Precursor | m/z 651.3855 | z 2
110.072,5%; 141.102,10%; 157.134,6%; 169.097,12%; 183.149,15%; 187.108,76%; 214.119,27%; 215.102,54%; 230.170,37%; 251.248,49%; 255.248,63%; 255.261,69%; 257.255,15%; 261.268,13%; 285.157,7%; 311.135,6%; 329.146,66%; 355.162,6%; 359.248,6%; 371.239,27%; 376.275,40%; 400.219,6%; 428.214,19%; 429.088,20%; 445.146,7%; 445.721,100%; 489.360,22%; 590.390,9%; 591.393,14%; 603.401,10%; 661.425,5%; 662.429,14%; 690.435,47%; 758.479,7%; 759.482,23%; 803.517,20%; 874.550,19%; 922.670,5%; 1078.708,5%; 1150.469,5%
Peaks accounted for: 376.275 y1 +K[+229.1629]; 489.360 y2 +I; 603.401 y3 +N; 690.435 y4 +S; 803.517 y5 +I; 874.550 y6 +A; 215.102 b2 +DV; 329.146 b3 +N; 428.214 b4 +V; 359.248 y1-NH3; 311.135 b3-H2O; 187.108 a2; 400.219 a4; 285.157 int NVA; 230.170 cleaved tag
Peptide: DVNVAISNIK[+229.1629]
Estimated confidence: almost certain, 99%
Intensity explained: 45% | Cleavages seen: 8 of 9 | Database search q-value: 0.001 | Protein's organism: Cyprinodon variegatus | Precursor neutral mass: 1300.756 Da | Order not shown by the fragments: D1-V2

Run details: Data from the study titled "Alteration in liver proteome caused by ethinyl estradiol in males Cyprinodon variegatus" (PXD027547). The analysed material came from Cyprinodon variegatus. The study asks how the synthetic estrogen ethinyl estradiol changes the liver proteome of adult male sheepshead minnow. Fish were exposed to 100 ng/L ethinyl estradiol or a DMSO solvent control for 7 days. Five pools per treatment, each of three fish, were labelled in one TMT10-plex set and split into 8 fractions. Conditions of this sample: run type: fraction series; material: liver; sex: male; TMT mix: 5 ethinyl estradiol 100 ng/L pools and 5 solvent control (DMSO) pools; time: 7 days exposure. Digest: trypsin. MS instrument: LTQ Orbitrap Elite.